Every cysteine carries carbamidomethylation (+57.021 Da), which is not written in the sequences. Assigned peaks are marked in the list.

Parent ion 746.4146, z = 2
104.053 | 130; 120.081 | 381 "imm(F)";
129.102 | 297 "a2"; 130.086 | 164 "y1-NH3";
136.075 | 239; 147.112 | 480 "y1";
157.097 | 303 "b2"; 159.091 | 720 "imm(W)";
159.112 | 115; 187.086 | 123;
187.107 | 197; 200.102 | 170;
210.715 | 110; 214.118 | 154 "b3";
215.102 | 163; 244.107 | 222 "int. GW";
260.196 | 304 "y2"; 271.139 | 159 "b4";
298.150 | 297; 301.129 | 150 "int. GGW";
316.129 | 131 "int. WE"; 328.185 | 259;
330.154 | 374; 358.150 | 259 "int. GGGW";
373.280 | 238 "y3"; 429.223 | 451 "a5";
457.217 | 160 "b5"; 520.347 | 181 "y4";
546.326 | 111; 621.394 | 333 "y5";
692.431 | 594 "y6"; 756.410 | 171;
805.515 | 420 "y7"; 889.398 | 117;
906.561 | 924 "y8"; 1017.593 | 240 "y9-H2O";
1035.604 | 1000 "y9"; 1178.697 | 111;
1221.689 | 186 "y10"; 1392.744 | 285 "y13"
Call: VGGGWETLATFLLK - 0.99
Modified residues: none | Theoretical neutral mass: 1490.8133 Da | Explained intensity: 76% | Source protein: Nesprin-1-like (LOC116308019, A0A6P8J3K3) | Location: 12823-12836 | Order taken from the database: none

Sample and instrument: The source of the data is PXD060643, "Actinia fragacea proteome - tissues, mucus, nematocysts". The sample originates from Actinia fragacea. Experimental condition: material: nematocysts; extract: SDT buffer protein extract, trypsin digest. Enzyme: trypsin. Mass spectrometer used: Q Exactive HF.